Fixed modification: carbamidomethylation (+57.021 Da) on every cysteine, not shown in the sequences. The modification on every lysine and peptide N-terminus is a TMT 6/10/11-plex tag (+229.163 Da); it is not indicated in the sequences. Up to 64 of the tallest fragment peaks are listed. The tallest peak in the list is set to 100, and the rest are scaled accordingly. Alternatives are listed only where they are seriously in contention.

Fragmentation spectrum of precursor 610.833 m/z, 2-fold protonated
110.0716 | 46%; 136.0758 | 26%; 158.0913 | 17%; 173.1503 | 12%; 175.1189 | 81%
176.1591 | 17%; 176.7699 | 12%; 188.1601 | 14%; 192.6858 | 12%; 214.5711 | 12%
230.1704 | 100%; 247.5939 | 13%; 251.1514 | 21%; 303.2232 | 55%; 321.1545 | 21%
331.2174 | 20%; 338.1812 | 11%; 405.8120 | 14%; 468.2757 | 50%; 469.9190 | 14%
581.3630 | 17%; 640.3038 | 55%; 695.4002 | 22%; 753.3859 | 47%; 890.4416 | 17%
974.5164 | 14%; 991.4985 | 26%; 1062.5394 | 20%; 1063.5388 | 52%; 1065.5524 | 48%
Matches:
1. THLGGSTYR [near certain]
Modifications: only the fixed ones
Intensity explained: 69%
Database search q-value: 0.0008
Protein: Acyl-CoA dehydrogenase family member 10 (ACAD10, Q6JQN1)
Observed mass: 1219.651 Da
Assigned peaks: 110.0716 (H immonium), 136.0758 (Y immonium), 158.0913 (y1-NH3), 175.1189 (y1), 230.1704 (tag ion), 251.1514 (int(HL)), 303.2232 (a1), 321.1545 (y2-NH3), 331.2174 (b1), 338.1812 (y2), 468.2757 (b2), 581.3630 (b3), 640.3038 (y6), 695.4002 (b5), 753.3859 (y7), 890.4416 (y8)

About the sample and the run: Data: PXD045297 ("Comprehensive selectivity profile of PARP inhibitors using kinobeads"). The origin of the sample is Homo sapiens. Sample conditions: material: lysate mix of HEK293, K-562, HepG2 cells and placenta; method: kinobeads pull-down, TMT labelled. The digesting enzyme was trypsin.